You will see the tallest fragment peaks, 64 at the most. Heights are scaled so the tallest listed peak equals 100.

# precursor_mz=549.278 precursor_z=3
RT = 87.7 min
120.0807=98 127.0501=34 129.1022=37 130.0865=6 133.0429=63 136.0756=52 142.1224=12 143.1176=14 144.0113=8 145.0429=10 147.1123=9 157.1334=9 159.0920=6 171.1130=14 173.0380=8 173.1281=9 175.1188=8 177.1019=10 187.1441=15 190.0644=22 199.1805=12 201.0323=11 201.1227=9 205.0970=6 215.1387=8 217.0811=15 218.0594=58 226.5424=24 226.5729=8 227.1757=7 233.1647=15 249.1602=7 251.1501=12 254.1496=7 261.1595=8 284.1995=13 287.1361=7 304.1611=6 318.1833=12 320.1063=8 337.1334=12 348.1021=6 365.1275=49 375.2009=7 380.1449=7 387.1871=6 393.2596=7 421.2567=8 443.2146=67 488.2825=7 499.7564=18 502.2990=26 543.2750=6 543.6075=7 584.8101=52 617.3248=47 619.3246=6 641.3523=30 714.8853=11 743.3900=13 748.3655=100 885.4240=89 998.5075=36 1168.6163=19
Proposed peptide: C[Carbamidomethyl]GFLGLLHMDVVRE
Estimated confidence: secure, 99%
Calculated mass: 1644.8116 Da; Intensity explained: 72%; Bond coverage: 10 of 13; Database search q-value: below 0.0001; Protein: Elongation factor 4 (lepA, H9UDJ6); Protein positions: 343-356; Species: Fervidobacterium pennivorans; Neutral mass: 1644.812 Da; Peptide ends: one end was not made by the enzyme
Peaks accounted for:
120.0807=98(immonium F) 127.0501=34(?) 129.1022=37(?) 130.0865=6(?) 133.0429=63(a1) 136.0756=52(?) 142.1224=12(?) 143.1176=14(internal LG-CO) 144.0113=8(?) 145.0429=10(?) 147.1123=9(?) 157.1334=9(?) 159.0920=6(?) 171.1130=14(internal LG) 173.0380=8(?) 173.1281=9(?) 175.1188=8(?) 177.1019=10(internal GF-CO) 187.1441=15(?) 190.0644=22(a2) 199.1805=12(internal LL-CO) 201.0323=11(?) 201.1227=9(?) 205.0970=6(internal GF) 215.1387=8(?) 217.0811=15(?) 218.0594=58(b2) 226.5424=24(?) 226.5729=8(?) 227.1757=7(internal LL) 233.1647=15(internal FL-CO) 249.1602=7(?) 251.1501=12(internal LH) 254.1496=7(?) 261.1595=8(internal FL) 284.1995=13(?) 287.1361=7(y2-NH3) 304.1611=6(y2) 318.1833=12(internal GFL) 320.1063=8(?) 337.1334=12(a3) 348.1021=6(?) 365.1275=49(b3) 375.2009=7(internal GFLG) 380.1449=7(?) 387.1871=6(?) 393.2596=7(?) 421.2567=8(internal GLLH) 443.2146=67(y7++) 488.2825=7(?) 499.7564=18(y8++) 502.2990=26(y4) 543.2750=6(precursor-H2O+++) 543.6075=7(precursor-NH3+++) 584.8101=52(y10++) 617.3248=47(y5) 619.3246=6(?) 641.3523=30(y11++) 714.8853=11(y12++) 743.3900=13(y13++) 748.3655=100(y6) 885.4240=89(y7) 998.5075=36(y8) 1168.6163=19(y10)

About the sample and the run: Organism(s): Fervidobacterium pennivorans DSM 9078. Sample details: strain: DSM 9078; genome: CP003260. Enzymatic digestion was performed using trypsin. The data come from Orbitrap Exploris 480.